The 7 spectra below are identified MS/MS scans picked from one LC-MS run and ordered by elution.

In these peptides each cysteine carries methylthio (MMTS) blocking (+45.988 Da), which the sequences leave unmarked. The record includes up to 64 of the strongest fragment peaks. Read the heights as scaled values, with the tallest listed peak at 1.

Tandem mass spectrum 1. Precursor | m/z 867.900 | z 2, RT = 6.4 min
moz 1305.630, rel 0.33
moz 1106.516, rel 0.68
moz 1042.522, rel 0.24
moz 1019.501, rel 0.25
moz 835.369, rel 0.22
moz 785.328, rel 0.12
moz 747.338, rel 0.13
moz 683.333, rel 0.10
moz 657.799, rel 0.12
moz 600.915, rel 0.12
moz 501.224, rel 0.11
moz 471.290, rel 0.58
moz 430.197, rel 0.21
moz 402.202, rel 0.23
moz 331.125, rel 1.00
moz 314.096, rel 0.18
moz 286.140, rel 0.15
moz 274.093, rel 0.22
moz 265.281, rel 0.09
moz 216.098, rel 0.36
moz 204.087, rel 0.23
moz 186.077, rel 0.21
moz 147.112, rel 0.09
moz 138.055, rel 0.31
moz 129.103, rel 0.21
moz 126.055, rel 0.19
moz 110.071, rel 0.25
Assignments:
147.112,y1 +K
471.290,y4 +PVQ
1019.501,y9
1106.516,y10 +S
1305.630,y12 +AQ
216.098,b2 +SQ
331.125,b3 +D
430.197,b4 +V
501.224,b5 +A
129.103,y1-H2O
1042.522,y10-CH4SO
314.096,b3-NH3
402.202,a4
286.140,internal DVA
Rank 1: SQDVAQSADSM(+15.99)QPVQK
Probability correct: 99%
Molecular formula: C69H115N21O29S; Calculated mass: 1733.7890 Da; Backbone bonds with an ion: 8 of 15; Source protein: Otoancorin (EOD39_5377, A0A444UEA7)

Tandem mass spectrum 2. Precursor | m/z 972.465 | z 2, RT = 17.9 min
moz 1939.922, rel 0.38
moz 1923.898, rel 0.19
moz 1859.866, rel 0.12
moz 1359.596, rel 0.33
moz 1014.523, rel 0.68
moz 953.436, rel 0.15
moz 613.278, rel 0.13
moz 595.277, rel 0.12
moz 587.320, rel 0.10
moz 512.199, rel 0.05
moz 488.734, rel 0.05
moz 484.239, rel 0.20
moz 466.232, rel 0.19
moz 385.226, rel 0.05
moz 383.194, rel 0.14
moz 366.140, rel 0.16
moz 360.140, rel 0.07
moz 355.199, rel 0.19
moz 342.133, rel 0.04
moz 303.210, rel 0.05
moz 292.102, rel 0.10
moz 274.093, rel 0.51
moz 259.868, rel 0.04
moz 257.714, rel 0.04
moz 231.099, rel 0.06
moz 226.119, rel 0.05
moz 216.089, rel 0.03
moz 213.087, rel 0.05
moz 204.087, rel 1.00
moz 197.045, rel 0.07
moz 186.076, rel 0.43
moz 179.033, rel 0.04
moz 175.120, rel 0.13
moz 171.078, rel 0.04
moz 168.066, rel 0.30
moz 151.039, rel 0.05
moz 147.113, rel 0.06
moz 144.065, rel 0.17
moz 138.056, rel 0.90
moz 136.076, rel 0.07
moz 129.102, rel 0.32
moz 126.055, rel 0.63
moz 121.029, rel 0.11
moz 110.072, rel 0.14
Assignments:
147.113,y1 +K
385.226,y3 +HT
587.320,y5 +TT
1014.523,y10
213.087,b2 +(-17.03)-QT
383.194,b4 +GI
484.239,b5 +T
613.278,b6 +E
129.102,y1-H2O
466.232,b5-H2O
595.277,b6-H2O
355.199,a4
342.133,internal TEE-H2O
360.140,internal TEE
110.072,Imm-H
Rank 1: (-17.03)-QTGITEESTPGSSVTTHTK
Probability correct: 90%
Molecular formula: C80H130N22O34; Calculated mass: 1942.9120 Da; Backbone bonds with an ion: 8 of 18; Source protein: Fibrinogen alpha chain (EOD39_15605, A0A444UCK2)

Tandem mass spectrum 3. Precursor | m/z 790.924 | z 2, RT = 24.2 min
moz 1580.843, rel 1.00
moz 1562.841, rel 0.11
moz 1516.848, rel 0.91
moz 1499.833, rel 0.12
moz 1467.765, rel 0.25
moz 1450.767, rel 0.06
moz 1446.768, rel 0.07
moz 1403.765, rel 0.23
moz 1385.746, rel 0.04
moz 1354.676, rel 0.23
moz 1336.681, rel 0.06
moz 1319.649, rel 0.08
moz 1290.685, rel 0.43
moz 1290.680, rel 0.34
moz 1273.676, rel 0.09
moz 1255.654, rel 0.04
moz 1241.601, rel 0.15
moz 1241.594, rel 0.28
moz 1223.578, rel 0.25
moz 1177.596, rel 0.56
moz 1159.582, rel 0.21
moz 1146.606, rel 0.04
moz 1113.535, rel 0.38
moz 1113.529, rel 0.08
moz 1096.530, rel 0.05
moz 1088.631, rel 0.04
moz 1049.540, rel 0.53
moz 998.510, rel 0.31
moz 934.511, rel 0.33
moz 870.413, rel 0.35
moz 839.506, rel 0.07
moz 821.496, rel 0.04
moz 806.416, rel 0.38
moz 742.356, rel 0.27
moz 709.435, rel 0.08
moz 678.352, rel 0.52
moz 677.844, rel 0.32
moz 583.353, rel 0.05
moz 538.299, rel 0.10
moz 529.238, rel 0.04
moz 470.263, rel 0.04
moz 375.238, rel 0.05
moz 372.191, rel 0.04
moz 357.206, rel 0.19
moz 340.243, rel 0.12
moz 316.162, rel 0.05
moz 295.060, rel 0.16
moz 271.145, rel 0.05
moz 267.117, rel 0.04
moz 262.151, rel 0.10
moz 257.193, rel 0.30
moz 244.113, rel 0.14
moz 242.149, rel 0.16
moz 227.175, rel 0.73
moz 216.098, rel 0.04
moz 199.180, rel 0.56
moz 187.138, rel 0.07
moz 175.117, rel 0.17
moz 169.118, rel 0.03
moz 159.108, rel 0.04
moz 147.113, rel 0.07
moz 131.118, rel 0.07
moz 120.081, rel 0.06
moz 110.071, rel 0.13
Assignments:
175.117,y1 +R
262.151,y2 +S
375.238,y3 +L
538.299,y4 +Y
742.356,y6 +GM(+15.99)
870.413,y7 +Q
998.510,y8 +K
1113.535,y9 +D
1241.594,y10 +Q
1354.676,y11 +L
677.844,y11++
1467.765,y12 +L
227.175,b2 +IL
839.506,b7
806.416,y7-CH4SO
934.511,y8-CH4SO
1049.540,y9-CH4SO
1177.596,y10-CH4SO
1223.578,y10-H2O
1290.680,y11-CH4SO
1403.765,y12-CH4SO
821.496,b7-H2O
199.180,a2
1580.843,parent
372.191,internal QDK
470.263,internal LLQD
678.352,y11++ isotope
Rank 1: ILLQDKQGM(+15.99)YLSR
Probability correct: 99%
Molecular formula: C69H117N19O21S; Calculated mass: 1579.8392 Da; Backbone bonds with an ion: 11 of 12; Source protein: Uncharacterized protein (EOD39_20582, A0A444UV08)

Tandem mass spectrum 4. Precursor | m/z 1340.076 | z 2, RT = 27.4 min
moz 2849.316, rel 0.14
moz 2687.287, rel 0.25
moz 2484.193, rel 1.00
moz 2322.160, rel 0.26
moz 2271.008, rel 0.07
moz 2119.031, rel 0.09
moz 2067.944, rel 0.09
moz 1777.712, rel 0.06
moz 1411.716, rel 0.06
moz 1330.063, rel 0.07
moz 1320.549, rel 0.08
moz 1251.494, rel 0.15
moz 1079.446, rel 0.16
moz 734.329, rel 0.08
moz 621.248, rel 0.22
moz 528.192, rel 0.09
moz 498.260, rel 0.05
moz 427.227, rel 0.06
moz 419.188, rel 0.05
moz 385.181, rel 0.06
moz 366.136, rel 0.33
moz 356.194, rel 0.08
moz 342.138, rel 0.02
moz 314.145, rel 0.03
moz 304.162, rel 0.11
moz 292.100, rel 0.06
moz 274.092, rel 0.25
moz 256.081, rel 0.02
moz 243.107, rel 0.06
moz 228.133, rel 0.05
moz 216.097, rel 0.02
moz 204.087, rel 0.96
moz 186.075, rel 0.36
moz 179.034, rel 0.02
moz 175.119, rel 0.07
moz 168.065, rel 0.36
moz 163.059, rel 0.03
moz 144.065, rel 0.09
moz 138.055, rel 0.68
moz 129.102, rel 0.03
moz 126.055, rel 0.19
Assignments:
175.119,y1 +R
304.162,y2 +E
419.188,y3 +D
621.248,y5 +SD
734.329,y6 +I
1079.446,y9 +SEE
1251.494,y11 +GD
228.133,b2 +IN
356.194,b3 +Q
427.227,b4 +A
498.260,b5 +A
1777.712,y16-H2O
Rank 1: INQAAEASVDENVSGDSEEISDDER
Probability correct: 90%
Molecular formula: C105H167N31O51; Calculated mass: 2678.1427 Da; Backbone bonds with an ion: 11 of 24; Source protein: Uncharacterized protein (EOD39_14006, A0A662YM29)

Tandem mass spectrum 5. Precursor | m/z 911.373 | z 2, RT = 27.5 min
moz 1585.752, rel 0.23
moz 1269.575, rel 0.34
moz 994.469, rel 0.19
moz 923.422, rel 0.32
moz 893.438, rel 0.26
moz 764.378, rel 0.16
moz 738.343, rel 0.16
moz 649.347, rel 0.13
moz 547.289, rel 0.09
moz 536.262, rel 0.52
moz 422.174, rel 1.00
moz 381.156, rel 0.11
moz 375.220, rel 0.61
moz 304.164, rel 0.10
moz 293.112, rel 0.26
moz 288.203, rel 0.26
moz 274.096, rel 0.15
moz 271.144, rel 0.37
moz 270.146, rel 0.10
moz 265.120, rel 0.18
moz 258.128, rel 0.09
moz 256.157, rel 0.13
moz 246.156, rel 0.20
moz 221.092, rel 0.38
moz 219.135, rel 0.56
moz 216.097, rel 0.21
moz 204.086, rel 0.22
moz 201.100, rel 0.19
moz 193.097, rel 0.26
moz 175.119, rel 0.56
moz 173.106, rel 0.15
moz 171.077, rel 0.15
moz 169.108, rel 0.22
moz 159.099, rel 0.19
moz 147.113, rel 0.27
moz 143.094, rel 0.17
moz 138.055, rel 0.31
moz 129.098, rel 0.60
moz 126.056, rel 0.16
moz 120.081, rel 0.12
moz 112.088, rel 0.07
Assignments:
175.119,y1 +R
288.203,y2 +L
738.343,y6
923.422,y8 +GQ
994.469,y9 +A
1269.575,y12 +STS
293.112,b2 +YE
265.120,a2
216.097,internal SAG
112.088,Imm-R-NH3
Rank 1: YEEMSTSAGQYGDDLR
Probability correct: 90%
Molecular formula: C75H112N20O31S; Calculated mass: 1820.7523 Da; Backbone bonds with an ion: 7 of 15

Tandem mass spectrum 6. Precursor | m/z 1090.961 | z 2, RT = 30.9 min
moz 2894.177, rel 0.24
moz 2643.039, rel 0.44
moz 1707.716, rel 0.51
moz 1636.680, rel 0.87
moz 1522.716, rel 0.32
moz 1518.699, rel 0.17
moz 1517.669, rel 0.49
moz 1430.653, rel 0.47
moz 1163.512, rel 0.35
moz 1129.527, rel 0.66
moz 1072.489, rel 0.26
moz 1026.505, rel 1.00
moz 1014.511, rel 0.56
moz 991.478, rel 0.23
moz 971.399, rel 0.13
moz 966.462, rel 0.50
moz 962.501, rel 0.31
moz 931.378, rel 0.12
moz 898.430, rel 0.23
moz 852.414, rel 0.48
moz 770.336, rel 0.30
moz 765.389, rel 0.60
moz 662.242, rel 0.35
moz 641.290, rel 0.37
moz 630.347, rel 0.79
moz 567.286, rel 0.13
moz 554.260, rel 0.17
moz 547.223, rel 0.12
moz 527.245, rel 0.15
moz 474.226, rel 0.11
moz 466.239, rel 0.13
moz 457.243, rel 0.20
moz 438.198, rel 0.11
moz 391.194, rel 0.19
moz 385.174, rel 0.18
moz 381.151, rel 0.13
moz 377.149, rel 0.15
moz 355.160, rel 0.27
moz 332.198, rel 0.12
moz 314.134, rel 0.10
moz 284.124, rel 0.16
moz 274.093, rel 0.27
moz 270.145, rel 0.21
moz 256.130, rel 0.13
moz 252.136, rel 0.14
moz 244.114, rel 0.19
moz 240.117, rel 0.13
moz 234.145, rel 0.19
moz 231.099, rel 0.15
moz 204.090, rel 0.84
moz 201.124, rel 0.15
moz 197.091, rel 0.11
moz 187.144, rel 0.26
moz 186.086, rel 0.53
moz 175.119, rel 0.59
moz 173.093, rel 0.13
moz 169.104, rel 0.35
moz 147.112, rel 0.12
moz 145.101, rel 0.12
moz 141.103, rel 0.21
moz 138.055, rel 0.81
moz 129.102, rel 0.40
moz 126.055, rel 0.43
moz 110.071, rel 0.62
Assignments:
175.119,y1 +R
466.239,y3 +YQ
567.286,y4 +T
765.389,y6 +PT
852.414,y7 +S
966.462,y8 +N
1129.527,y9 +Y
1430.653,y12 +SDV
1636.680,y14 +GC
1707.716,y15 +A
173.093,b2 +AT
474.226,b5 +TEA
256.130,b3-H2O
385.174,b4-H2O
527.245,b6-H2O
Rank 1: ATTEAAGCSDVYNSPTTYQR
Probability correct: 99%
Molecular formula: C89H137N25O35S2; Calculated mass: 2179.9150 Da; Backbone bonds with an ion: 11 of 19

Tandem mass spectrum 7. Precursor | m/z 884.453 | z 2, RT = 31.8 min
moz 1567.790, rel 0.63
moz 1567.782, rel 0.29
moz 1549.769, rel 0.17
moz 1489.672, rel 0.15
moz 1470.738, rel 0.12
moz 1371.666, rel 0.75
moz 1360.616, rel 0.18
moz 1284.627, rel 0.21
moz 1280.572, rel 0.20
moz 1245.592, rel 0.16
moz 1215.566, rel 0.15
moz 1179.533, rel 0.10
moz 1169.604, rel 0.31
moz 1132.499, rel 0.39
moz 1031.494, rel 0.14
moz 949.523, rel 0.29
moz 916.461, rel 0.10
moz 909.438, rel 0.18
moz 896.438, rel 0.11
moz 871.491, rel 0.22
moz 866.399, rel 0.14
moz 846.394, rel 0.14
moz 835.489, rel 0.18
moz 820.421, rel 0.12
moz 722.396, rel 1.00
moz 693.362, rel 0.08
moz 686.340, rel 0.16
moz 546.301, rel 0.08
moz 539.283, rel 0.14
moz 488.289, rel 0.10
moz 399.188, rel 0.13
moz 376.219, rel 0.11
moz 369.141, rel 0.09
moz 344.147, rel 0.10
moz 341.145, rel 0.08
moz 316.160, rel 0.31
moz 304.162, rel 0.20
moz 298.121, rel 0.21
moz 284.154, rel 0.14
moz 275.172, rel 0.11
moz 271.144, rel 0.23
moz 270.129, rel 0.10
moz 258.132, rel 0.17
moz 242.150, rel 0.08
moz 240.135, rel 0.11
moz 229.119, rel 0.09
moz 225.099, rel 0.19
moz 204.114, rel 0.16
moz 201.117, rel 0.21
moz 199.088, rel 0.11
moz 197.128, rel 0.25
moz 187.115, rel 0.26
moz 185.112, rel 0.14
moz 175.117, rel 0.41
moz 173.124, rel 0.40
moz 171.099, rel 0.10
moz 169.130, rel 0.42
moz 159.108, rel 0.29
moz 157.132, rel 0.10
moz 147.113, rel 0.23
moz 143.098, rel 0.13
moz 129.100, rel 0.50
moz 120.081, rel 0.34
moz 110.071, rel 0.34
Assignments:
175.117,y1 +R
304.162,y2 +E
488.289,y4 +AI
722.396,y6 +PH
835.489,y7 +L
949.523,y8 +N
1169.604,y10 +GY
1284.627,y11 +D
1371.666,y12 +S
686.340,y12++
1470.738,y13 +V
1567.790,y14 +P
1549.769,y14-H2O
399.188,internal PVSD
110.071,Imm-H
Rank 1: TVPVSDGYNLPHAIER
Probability correct: 99%
Molecular formula: C78H122N22O25; Calculated mass: 1766.8951 Da; Backbone bonds with an ion: 11 of 15

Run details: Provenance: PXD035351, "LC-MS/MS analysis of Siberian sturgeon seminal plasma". The biological source of the sample is Acipenser baerii. Sample conditions: material: seminal plasma; treatment: LH-RH injection. Proteolysis was carried out with trypsin. Spectrometer: Orbitrap Exploris 480.